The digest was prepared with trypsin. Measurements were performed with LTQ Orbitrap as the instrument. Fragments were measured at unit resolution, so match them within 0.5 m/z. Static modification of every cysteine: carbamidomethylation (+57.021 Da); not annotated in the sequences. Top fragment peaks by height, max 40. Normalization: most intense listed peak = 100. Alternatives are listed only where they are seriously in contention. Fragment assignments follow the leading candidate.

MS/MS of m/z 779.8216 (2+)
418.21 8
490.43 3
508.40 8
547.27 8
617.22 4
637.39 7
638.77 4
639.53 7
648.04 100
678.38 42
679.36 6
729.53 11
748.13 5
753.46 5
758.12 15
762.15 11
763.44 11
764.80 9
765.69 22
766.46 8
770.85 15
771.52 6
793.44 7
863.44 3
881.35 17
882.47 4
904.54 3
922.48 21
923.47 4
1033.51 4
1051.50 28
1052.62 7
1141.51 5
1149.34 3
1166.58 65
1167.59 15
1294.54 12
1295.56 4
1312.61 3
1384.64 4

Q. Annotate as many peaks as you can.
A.
- y3, 418.21
- b4-18, 490.43
- b4, 508.40
- y4, 547.27
- b5, 637.39
- y10(2+), 648.04
- y5, 678.38
- y5+i, 679.36
- y11(2+), 729.53
- parent-18(2+), 770.85
- y6, 793.44
- b7-18, 863.44
- b7, 881.35
- b7+i, 882.47
- y7-18, 904.54
- y7, 922.48
- y7+i, 923.47
- y8-18, 1033.51
- y8, 1051.50
- y8+i, 1052.62
- b9, 1141.51
- y9, 1166.58
- y9+i, 1167.59
- y10, 1294.54
- y10+i, 1295.56
- b11, 1384.64

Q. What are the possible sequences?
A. TYKDEEDMENER
Estimated confidence: near certain

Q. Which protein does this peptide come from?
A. U3 small nucleolar RNA-associated protein 20 (UTP20, P35194), residues 806 to 817.

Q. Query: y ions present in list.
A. y3, y4, y5, y6, y7, y8, y9, y10 and y11.

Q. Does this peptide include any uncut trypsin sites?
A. The sequence shows 1: after K3.

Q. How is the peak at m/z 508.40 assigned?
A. The signal at m/z 508.40 is annotated b4: the first 4 residues (TYKD), charge 1+.